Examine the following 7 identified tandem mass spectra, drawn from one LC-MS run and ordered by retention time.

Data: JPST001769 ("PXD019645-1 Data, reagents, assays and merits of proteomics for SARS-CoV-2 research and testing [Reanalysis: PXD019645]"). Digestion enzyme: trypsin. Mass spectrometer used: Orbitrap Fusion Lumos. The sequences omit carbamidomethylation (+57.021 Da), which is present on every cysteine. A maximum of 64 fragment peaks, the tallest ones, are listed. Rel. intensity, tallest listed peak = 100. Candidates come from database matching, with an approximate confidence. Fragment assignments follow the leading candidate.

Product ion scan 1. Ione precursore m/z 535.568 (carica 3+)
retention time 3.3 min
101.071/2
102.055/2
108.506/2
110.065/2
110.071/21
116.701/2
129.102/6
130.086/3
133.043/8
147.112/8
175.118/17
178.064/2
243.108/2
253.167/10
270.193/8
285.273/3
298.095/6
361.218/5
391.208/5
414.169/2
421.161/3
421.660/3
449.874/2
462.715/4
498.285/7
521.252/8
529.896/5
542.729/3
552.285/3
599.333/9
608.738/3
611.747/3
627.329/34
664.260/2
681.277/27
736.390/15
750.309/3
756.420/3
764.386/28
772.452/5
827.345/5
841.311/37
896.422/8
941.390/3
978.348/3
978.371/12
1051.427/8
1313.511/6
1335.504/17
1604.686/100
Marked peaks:
y1 +R 175.118
y3 +SV 361.218
y4 +C 521.252
y5 +C 681.277
y6 +C 841.311
y6++ 421.161
y7 +H 978.371
y10 +PME 1335.504
b2 +IR 270.193
b4 +PM 498.285
b5 +E 627.329
b6 +H 764.386
b7++ +C 462.715
b8++ +C 542.729
y5-NH3 664.260
b2-NH3 253.167
b10-H2O 1313.511
a5 599.333
a6 736.390
precursor-NH3+++ 529.896
precursor 1604.686
int(HC) 298.095
immonium E 102.055
immonium H 110.071
immonium C(cam) 133.043
y6++ isotope 421.660
Best match: IRPMEHCCCSVR
Confidence in the match: very strong, 99%
Precursor neutral mass: 1603.682 Da; Order not fixed by the main ion series: I1-R2, P3-M4, S10-V11

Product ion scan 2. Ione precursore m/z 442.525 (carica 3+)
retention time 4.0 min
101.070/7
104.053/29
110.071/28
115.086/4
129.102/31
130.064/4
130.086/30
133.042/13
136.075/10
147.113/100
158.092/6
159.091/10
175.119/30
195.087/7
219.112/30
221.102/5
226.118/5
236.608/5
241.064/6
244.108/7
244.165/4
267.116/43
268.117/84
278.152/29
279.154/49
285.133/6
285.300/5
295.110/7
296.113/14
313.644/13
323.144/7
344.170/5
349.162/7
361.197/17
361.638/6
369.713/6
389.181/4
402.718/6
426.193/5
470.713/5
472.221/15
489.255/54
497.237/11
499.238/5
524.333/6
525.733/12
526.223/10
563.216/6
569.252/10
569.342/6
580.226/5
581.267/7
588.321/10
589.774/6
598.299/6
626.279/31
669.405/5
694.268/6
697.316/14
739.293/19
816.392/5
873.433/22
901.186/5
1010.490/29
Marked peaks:
y1 +R 175.119
y3++ +HC 236.608
y4 +P 569.252
y4++ 285.133
y5 +G 626.279
y5++ 313.644
y6 +A 697.316
y6++ 349.162
y8++ +GW 470.713
y10+++ +PQ 389.181
y1-NH3 158.092
y9-NH3++ 526.223
b7-H2O 739.293
a1 133.042
int(AGP) 226.118
immonium Q 101.070
immonium H 110.071
immonium W 159.091
Best match: CPQGWAGPHCR
Confidence in the match: very strong, 99%
Precursor neutral mass: 1324.553 Da; Order not fixed by the main ion series: P2-Q3, G4-W5, H9-C10

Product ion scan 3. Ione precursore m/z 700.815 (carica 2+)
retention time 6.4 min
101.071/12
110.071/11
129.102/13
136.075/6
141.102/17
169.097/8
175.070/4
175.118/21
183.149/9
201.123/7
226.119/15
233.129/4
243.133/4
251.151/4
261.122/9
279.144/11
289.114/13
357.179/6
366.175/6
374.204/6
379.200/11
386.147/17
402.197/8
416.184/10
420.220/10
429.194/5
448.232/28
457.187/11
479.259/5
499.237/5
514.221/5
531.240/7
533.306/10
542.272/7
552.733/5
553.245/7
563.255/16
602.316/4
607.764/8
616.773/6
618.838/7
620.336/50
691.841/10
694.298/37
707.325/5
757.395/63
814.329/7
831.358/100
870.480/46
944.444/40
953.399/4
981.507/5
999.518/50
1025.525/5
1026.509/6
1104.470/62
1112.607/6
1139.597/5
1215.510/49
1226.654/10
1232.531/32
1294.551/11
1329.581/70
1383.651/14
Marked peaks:
y1 +R 175.118
y3 +CL 448.232
y4 +D 563.255
y5 +M 694.298
y6 +H 831.358
y6++ 416.184
y7 +I 944.444
y8 +C 1104.470
y8++ 552.733
y9 +Q 1232.531
y9++ 616.773
y10 +P 1329.581
b2 +AP 169.097
b4 +QC 457.187
b6 +IH 707.325
b8 +MD 953.399
y6-NH3 814.329
y9-NH3 1215.510
y9-H2O++ 607.764
b3-H2O 279.144
b5-NH3 553.245
a2 141.102
int(PQ) 226.119
int(IH) 251.151
int(PQC) 386.147
immonium Q 101.071
immonium H 110.071
Best match: APQCIHMDCLR
Confidence in the match: very strong, 99%
Precursor neutral mass: 1399.615 Da; Order not fixed by the main ion series: C9-L10

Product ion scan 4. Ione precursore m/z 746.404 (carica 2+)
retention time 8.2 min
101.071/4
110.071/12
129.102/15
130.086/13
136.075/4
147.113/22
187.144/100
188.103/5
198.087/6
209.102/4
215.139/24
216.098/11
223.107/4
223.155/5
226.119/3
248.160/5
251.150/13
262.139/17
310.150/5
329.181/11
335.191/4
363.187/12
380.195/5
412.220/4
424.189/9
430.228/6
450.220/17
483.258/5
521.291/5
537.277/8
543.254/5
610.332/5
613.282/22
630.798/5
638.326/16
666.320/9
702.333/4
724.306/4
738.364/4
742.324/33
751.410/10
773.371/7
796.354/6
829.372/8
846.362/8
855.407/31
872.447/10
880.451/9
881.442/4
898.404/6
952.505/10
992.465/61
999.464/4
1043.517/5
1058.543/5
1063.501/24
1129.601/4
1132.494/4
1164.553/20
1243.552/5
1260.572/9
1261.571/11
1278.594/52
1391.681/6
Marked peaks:
y1 +K 147.113
y2 +T 248.160
y3 +S 335.191
y5 +SV 521.291
b6 702.333
b7 +A 773.371
b8 +V 872.447
b10 +VS 1058.543
y1-H2O 129.102
y1-NH3 130.086
Best match: SREDLTAVVSVSTK
Confidence in the match: strong, 90%
Precursor neutral mass: 1490.793 Da; Order not fixed by the main ion series: S1-T6

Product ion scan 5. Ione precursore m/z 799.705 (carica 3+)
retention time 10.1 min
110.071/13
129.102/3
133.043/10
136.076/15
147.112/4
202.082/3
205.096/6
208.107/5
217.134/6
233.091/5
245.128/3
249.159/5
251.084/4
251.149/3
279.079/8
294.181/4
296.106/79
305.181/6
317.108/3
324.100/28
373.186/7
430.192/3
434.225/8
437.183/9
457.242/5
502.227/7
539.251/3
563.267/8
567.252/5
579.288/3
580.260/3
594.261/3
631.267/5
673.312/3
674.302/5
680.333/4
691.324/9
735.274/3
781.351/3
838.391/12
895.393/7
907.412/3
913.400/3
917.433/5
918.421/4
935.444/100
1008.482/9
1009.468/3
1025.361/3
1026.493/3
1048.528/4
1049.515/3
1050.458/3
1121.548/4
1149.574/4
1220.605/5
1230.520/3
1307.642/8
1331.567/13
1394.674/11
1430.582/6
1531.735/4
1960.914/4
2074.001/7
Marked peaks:
y1 +K 147.112
y3 +GT 305.181
y4 +E 434.225
y5 +E 563.267
y6 +Q 691.324
y7 +F 838.391
y8 +P 935.444
y9 +I 1048.528
y10 +T 1149.574
y11 +A 1220.605
y12 +S 1307.642
y13 +S 1394.674
y14 +H 1531.735
y18 1960.914
y19 +I 2074.001
b2 +CY 324.100
b3 +I 437.183
y1-H2O 129.102
y6-H2O 673.312
y6-NH3 674.302
y8-H2O 917.433
y8-NH3 918.421
b6-H2O 735.274
b11-H2O 1230.520
b12-H2O 1331.567
a1 133.043
a2 296.106
int(NS) 202.082
int(PF-CO) 217.134
int(PF) 245.128
int(LH) 251.149
int(NSD) 317.108
int(PFQ) 373.186
int(INSD) 430.192
int(PFQE) 502.227
int(PFQEE) 631.267
immonium H 110.071
immonium Y 136.076
Best match: CYINSDLHSSATIPFQEEGTK
Confidence in the match: very strong, 99%
Precursor neutral mass: 2396.093 Da; Order not fixed by the main ion series: C1-Y2, N4-L7, G19-T20

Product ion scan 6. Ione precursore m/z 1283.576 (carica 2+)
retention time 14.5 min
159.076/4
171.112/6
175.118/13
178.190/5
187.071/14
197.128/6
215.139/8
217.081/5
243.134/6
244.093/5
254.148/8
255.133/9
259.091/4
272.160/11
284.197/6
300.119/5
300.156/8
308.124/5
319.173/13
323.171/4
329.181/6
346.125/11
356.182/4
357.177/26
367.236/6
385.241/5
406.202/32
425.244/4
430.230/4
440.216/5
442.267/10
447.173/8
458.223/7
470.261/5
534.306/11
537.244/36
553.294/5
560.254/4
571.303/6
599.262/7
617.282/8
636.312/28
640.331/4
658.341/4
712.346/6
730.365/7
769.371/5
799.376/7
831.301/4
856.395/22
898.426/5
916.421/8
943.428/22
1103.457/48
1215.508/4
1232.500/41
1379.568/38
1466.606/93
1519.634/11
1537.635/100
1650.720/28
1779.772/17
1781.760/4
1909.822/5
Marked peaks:
y1 +R 175.118
y3 +GS 319.173
y4 +S 406.202
y5 +M 537.244
y6 +V 636.312
y7 +Y 799.376
y8 +G 856.395
y9 +S 943.428
y10 +C 1103.457
y11 +E 1232.500
y12 +F 1379.568
y13 +S 1466.606
y14 +A 1537.635
y15 +I 1650.720
y16 +E 1779.772
b2 +GE 187.071
b3 +I 300.156
b4 +G 357.177
b5 +L 470.261
b6 +T 571.303
b7 +S 658.341
b9 +EE 916.421
y14-H2O 1519.634
b6-H2O 553.294
b7-H2O 640.331
b8-H2O 769.371
a2 159.076
a3 272.160
a4 329.181
a5 442.267
int(IG) 171.112
int(LT-H2O) 197.128
int(LT) 215.139
int(SE) 217.081
int(EI) 243.134
int(EE) 259.091
int(IGL) 284.197
int(SGY) 308.124
int(SEE) 346.125
int(IGLT) 385.241
int(TSEE) 447.173
Best match: GEIGLTSEEIASFECSGYVMSGSR
Confidence in the match: very strong, 99%
Precursor neutral mass: 2565.137 Da; Order not fixed by the main ion series: G1-E2, G22-S23

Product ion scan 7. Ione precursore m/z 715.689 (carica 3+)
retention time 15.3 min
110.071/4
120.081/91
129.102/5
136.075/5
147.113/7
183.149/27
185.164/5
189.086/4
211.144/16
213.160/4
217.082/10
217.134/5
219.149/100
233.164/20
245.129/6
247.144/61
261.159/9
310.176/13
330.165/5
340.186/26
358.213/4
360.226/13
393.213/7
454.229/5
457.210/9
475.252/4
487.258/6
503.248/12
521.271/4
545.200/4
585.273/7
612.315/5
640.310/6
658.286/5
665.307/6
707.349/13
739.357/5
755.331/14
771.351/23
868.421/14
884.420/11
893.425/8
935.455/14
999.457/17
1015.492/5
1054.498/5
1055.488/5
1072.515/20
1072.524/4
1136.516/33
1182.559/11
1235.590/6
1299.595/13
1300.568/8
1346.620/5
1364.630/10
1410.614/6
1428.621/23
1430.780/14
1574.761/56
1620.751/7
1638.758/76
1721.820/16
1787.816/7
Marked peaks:
y1 +K 147.113
y2 +Y 310.176
y3 +M(ox) 457.210
y4 +Q 585.273
y5 +W 771.351
y7 +DI 999.457
y8 +H 1136.516
y10 +EY 1428.621
y12 +PI 1638.758
y13++ +F 893.425
b2 +FV 247.144
b3 +I 360.226
y1-H2O 129.102
y3-CH4SO 393.213
y4-CH4SO 521.271
y5-CH4SO 707.349
y7-CH4SO 935.455
y8-CH4SO 1072.515
y9-CH4SO 1235.590
y10-CH4SO 1364.630
y10-H2O 1410.614
y12-CH4SO 1574.761
y12-H2O 1620.751
y13-CH4SO 1721.820
a2 219.149
int(PI-CO) 183.149
int(VI-CO) 185.164
int(PI) 211.144
int(VI) 213.160
int(FP-CO) 217.134
int(IF-CO) 233.164
int(FP) 245.129
int(IF) 261.159
int(PIE) 340.186
int(IFP) 358.213
int(FPIE) 487.258
int(PIEY) 503.248
int(EYHD) 545.200
int(PIEYH) 640.310
int(PIEYHD) 755.331
immonium H 110.071
immonium F 120.081
immonium Y 136.075
Best match: FVIFPIEYHDIWQM(ox)YK
Confidence in the match: very strong, 99%
Precursor neutral mass: 2144.045 Da; Order not fixed by the main ion series: F1-V2, P5-I6, E7-Y8, D10-I11